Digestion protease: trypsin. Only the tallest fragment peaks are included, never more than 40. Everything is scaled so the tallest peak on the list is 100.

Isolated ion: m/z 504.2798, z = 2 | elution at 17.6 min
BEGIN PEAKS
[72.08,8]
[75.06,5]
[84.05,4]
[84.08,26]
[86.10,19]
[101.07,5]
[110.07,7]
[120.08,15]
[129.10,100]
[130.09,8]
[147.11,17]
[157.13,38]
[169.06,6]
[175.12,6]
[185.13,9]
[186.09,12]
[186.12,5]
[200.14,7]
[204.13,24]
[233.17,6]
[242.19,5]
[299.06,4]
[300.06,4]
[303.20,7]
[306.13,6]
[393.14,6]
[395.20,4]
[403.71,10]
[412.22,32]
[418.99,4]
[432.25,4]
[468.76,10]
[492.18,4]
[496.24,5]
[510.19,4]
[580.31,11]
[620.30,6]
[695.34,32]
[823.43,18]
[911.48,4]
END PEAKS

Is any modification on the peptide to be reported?
Nope.

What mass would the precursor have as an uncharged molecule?
1006.545 Da, which is the difference m/z − 1.00728 multiplied by 2.

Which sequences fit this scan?
ALKDGGYVGK
Estimated confidence: 0.99

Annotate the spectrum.
129.10 → y1-H2O
157.13 → a2
695.34 → y7
412.22 → y8 2+
84.08 → K-NH3 immonium
204.13 → y2
86.10 → L/I immonium
823.43 → y8
147.11 → y1
580.31 → y6
403.71 → y8-NH3 2+
468.76 → y9 2+
185.13 → b2
72.08 → V immonium
130.09 → y1-NH3
303.20 → y3
393.14 → internal-DGGY
186.12 → y2-H2O
242.19 → internal-LK

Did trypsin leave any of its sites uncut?
Missed sites: 1, after K3.